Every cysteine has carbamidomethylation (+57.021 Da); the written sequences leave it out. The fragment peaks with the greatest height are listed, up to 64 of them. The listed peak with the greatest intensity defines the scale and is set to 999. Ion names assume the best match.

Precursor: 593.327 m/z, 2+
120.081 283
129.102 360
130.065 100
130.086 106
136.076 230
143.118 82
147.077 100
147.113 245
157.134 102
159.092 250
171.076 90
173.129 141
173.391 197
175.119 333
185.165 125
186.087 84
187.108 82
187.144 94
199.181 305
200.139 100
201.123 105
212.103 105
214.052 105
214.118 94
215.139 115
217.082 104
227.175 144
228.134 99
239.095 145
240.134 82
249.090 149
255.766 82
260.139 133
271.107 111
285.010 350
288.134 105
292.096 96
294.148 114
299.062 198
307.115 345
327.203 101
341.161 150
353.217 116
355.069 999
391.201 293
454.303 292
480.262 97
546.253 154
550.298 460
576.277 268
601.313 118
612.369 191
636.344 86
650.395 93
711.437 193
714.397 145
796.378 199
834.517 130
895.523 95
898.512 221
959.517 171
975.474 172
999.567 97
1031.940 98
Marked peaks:
129.102  y1-H2O
130.086  y1-NH3
147.113  y1
159.092  imm(W)
260.139  a2
288.134  b2
294.148  y2
341.161  b3-H2O
601.313  y5
650.395  y6-CH4SO
714.397  y6
834.517  y8-CH4SO
898.512  y8
999.567  y9
First choice: WTAILGLHM[Oxidation]K (very strong, 99%)
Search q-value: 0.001
Measured neutral mass: 1184.639 Da
Order taken from the database: A3-I4, G6-H8

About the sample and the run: Recorded for this sample: organism: human gut microbiota; material: fecal microbes (stool). Digested with trypsin. Instrument and fragmentation method: Orbitrap Fusion, HCD.